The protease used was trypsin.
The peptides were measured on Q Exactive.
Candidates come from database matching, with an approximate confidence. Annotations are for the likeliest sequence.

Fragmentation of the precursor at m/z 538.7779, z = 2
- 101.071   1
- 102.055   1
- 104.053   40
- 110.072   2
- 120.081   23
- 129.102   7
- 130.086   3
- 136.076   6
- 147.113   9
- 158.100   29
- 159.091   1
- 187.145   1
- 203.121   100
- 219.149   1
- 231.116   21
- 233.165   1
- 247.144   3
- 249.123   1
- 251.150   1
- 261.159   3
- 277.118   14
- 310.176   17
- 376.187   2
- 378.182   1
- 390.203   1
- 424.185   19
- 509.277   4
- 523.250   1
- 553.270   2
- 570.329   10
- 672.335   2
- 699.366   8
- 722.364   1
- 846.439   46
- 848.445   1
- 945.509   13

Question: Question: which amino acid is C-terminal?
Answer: Lysine, K.

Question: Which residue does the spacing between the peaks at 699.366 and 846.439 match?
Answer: Difference 147.073, in line with phenylalanine (F) (residue mass 147.068).

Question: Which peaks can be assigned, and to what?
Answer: 147.113 y1 +K; 310.176 y2 +Y; 570.329 y4 +FL; 699.366 y5 +E; 846.439 y6 +F; 945.509 y7 +V; 231.116 b2 +MV; 378.182 b3 +F; 129.102 y1-H2O; 130.086 y1-NH3; 203.121 a2; 219.149 int VF-CO; 233.165 int FL-CO; 247.144 int VF; 249.123 int FE-CO; 261.159 int FL; 277.118 int FE; 376.187 int VFE; 390.203 int EFL; 424.185 int FEF; 102.055 imm(E); 104.053 imm(M); 120.081 imm(F); 136.076 imm(Y)

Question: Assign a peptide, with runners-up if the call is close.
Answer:
- MVFEFLYK	99%

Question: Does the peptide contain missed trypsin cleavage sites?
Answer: No, none.

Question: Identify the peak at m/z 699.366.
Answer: Ion y5 is the peak at m/z 699.366: the last 5 residues (EFLYK), charge 1+.

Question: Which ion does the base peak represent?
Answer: Ion a2 is the peak at m/z 203.121: the first 2 residues (MV), charge 1+, minus CO.

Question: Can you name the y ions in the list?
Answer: y1, y2, y4, y5, y6 and y7.